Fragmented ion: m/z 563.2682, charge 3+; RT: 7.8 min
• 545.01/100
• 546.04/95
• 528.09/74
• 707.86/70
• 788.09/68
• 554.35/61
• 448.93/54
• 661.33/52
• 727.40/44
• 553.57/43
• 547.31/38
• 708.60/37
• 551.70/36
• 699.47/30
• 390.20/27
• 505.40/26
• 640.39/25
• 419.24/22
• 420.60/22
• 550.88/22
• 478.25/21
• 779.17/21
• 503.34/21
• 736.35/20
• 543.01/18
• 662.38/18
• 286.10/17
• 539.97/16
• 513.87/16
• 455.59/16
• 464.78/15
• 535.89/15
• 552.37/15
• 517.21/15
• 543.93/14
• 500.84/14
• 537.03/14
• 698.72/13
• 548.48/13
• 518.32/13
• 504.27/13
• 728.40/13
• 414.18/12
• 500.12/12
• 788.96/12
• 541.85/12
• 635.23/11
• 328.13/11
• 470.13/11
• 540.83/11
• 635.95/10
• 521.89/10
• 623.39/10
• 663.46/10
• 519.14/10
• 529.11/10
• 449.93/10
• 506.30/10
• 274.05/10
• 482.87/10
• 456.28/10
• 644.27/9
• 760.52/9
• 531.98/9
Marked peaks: 274.05 b2, 414.18 b7^2+, 419.24 y3, 448.93 y11^3+, 464.78 b8^2+, 547.31 y4, 548.48 y4 isotope, 661.33 y5, 662.38 y5 isotope, 707.86 y12^2+, 760.52 y6, 788.09 y13^2+
Leading candidate: IC(cam)ADHTETVNQIMR
Assignment confidence: 0.99
Modified residues: carbamidomethylation on C2 | Monoisotopic mass: 1686.7818 Da | Precursor error: +0.6 ppm | Matched intensity: 25% | Backbone bonds with an ion: 8 of 13 | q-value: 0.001 | Protein's organism: Mus musculus | Order taken from the database: D4-E7, I12-R14

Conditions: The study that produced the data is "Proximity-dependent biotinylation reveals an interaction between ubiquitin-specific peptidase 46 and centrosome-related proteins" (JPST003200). Sampled organism(s): Mus musculus. Sample conditions: strain: Neuro2a; material: cells; treatment: biotin; extract: streptavidin pull-down, SDS-PAGE gel slice, in-gel trypsin digest; method: nanoLC C18, LTQ-Orbitrap Velos Pro, data-dependent CID. The peptides come from proteins digested with trypsin. MS2 resolution: low (0.5 m/z tolerance).